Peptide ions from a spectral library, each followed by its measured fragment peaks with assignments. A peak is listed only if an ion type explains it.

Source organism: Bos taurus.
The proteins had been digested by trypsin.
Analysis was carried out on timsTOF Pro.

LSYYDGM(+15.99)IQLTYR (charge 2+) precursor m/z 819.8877
1638.77 [100] "prec"
1438.66 [41] "y11"
680.36 [33] "y5"
1112.52 [32] "y9"
811.39 [24] "prec-NH3²⁺"
439.23 [22] "y3"
940.49 [19] "y7"
997.51 [17] "y8"
527.25 [14] "b4"
763.36 [9] "y12²⁺"
793.45 [8] "y6"
1275.58 [7] "y10"
Est. probability: 99%